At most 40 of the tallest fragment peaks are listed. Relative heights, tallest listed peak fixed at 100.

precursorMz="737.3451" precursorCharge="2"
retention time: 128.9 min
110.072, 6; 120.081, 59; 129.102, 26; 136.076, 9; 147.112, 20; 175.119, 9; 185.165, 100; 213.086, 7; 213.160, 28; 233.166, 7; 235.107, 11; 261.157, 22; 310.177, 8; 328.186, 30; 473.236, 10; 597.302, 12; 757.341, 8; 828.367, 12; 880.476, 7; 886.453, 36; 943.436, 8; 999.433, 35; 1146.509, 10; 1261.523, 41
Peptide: LVDFGNAC(cam)WTYK
How sure: 99%
Formula: C68H96N16O19S | Calculated monoisotopic mass: 1472.6758 Da | Backbone bonds with an ion: 8 of 11 | Neutral mass: 1472.676 Da
Assigned peaks:
110.072, 6 ?; 120.081, 59 immonium F; 129.102, 26 y1-H2O; 136.076, 9 immonium Y; 147.112, 20 y1; 175.119, 9 ?; 185.165, 100 a2; 213.086, 7 ?; 213.160, 28 b2; 233.166, 7 ?; 235.107, 11 ?; 261.157, 22 ?; 310.177, 8 y2; 328.186, 30 b3; 473.236, 10 ?; 597.302, 12 y4; 757.341, 8 y5; 828.367, 12 y6; 880.476, 7 ?; 886.453, 36 ?; 943.436, 8 ?; 999.433, 35 y8; 1146.509, 10 y9; 1261.523, 41 y10

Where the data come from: The digestion used trypsin. Acquired on Q Exactive.